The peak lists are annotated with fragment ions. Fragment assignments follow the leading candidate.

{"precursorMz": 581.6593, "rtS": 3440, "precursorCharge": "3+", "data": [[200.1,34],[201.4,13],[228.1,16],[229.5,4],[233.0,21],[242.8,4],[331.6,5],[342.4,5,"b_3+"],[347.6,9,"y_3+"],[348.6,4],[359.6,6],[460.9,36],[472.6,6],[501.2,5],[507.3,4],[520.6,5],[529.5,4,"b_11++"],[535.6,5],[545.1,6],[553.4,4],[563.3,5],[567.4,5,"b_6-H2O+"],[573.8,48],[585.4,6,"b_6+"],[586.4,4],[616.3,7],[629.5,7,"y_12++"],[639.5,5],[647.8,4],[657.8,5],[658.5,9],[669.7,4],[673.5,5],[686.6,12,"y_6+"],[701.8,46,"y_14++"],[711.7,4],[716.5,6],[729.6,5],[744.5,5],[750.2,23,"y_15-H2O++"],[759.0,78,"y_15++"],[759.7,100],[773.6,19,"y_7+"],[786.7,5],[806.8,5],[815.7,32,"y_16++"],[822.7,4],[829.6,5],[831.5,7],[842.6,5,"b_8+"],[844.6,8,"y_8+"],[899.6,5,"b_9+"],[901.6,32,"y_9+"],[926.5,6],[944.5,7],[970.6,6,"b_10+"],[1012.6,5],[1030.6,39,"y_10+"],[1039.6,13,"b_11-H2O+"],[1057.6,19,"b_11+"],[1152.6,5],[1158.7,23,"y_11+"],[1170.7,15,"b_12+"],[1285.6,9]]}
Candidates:
* LIDSGVKEGASLLLDGR (99%)
Molecular formula: C75H131N21O26; Calculated mass: 1741.9574 Da; Error: -0.8 ppm; Bond coverage: 12 of 16; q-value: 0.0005; From protein: methylmalonate-semialdehyde dehydrogenase (CoA acylating) (ALDH6A1, A0A6J0UXF8); Protein positions: 372-388; Species: Pogona vitticeps; Precursor neutral mass: 1741.956 Da; Order taken from the database: S4-G5, D15-R17

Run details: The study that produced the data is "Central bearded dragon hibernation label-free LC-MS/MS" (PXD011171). Species of origin: Pogona vitticeps. Cleaved with trypsin. The experiment used Orbitrap Fusion Lumos as its mass spectrometer. The fragment scans are low resolution (about ±0.5 m/z).